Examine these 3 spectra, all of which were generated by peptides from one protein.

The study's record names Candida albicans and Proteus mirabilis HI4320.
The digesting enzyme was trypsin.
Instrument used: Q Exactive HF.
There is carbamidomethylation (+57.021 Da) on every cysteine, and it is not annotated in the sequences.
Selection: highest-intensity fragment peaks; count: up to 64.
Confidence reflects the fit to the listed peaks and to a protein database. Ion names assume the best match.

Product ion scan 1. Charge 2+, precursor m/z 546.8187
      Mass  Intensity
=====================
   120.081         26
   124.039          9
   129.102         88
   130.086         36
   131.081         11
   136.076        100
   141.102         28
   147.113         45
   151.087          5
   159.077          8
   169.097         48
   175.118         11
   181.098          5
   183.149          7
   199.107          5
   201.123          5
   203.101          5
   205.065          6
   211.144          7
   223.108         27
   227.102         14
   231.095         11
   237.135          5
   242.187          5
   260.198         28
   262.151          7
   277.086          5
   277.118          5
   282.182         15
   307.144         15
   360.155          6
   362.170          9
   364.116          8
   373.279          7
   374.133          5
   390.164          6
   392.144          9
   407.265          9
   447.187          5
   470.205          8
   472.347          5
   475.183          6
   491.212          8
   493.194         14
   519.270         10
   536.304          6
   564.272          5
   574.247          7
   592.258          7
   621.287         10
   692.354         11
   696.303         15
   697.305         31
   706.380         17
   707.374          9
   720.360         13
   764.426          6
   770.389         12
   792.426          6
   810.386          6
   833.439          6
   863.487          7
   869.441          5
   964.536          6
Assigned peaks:
* 129.102 = y1-H2O+
* 147.113 = y1+
* 130.086 = y1-NH3+
* 260.198 = y2+
* 120.081 = imm(F)
* 493.194 = int TEFD
* 720.360 = b6+
* 621.287 = b5+
* 362.170 = int FDV
* 392.144 = int EFD
* 491.212 = int EFDV
* 373.279 = y3+
* 863.487 = y7+
* 964.536 = y8+
* 833.439 = b7+
* 472.347 = y4+
* 242.187 = y2-H2O+
* 374.133 = int EFD-H2O
Likeliest peptide: KTEFDVILK
Confidence: 0.99

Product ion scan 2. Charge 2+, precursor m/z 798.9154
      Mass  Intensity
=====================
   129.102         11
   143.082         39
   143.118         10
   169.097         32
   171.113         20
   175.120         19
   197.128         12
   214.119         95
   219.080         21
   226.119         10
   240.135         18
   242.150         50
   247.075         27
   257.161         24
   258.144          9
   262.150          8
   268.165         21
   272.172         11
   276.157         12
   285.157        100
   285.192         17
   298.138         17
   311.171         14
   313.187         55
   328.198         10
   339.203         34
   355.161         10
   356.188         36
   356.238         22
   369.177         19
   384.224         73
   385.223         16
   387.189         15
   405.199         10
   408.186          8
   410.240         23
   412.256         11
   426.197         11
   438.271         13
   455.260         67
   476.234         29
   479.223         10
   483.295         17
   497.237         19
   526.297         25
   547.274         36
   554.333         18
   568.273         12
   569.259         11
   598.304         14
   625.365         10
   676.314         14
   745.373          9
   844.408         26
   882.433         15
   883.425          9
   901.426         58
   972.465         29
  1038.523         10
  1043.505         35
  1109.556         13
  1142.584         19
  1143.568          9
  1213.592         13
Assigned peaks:
* 285.157 = b4+
* 214.119 = b3+
* 384.224 = b5+
* 455.260 = b6+
* 901.426 = y9+
* 313.187 = int AAAV
* 242.150 = int AAV
* 143.082 = b2+
* 547.274 = y5+
* 1043.505 = y11+
* 169.097 = int PA
* 476.234 = y4+
* 972.465 = y10+
* 844.408 = y8+
* 257.161 = a4+
* 171.113 = int AV
* 369.177 = int PAEA
* 1142.584 = y12+
* 554.333 = b7+
* 298.138 = int PAE
* 387.189 = y3-H2O+
* 676.314 = y6+
* 598.304 = y13-H2O++
* 1213.592 = y13+
* 276.157 = y2+
* 129.102 = y1-H2O+
* 569.259 = int PAEAAE
* 226.119 = int AGP
* 625.365 = b8+
* 143.118 = int AV-CO
* 405.199 = y3+
* 355.161 = int GPAE
* 258.144 = y2-H2O+
* 883.425 = y9-H2O+
Likeliest peptide: AAAAVAVAAGPAEAAEEK
Confidence: 0.99

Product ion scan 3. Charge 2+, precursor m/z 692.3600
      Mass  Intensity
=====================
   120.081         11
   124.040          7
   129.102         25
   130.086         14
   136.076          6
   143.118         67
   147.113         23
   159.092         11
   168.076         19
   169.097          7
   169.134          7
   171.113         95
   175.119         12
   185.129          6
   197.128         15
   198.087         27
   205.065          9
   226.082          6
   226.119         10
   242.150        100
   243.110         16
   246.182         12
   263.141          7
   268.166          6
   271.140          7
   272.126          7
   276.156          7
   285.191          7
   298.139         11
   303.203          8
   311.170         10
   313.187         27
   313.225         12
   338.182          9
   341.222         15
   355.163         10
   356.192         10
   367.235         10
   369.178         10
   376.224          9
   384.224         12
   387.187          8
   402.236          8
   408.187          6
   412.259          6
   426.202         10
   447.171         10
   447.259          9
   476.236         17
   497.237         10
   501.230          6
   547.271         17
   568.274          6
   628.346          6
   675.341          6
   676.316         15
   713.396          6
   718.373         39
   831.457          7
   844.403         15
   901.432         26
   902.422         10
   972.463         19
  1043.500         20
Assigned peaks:
* 242.150 = b3+
* 171.113 = b2+
* 143.118 = a2+
* 313.187 = int AVAA
* 901.432 = y9+
* 129.102 = y1-H2O+
* 147.113 = y1+
* 1043.500 = y11+
* 972.463 = y10+
* 547.271 = y5+
* 476.236 = y4+
* 844.403 = y8+
* 676.316 = y6+
* 341.222 = b4+
* 130.086 = y1-NH3+
* 313.225 = a4+
* 298.139 = int PAE
* 369.178 = int PAEA
* 226.119 = int AGP
* 355.163 = int GPAE
* 387.187 = y3-H2O+
* 169.097 = int PA
* 272.126 = int AEA
* 276.156 = y2+
* 412.259 = b5+
Likeliest peptide: AVAVAAGPAEAAEEK
Confidence: 0.99

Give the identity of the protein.
Large ribosomal subunit protein bL12 (rplL, B4EYV0, Proteus mirabilis).

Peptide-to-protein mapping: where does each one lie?
AAAAVAVAAGPAEAAEEK (35-52), AVAVAAGPAEAAEEK (38-52), KTEFDVILK (52-60).

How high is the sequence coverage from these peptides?
Sequence coverage: 26/121 residues, 21%.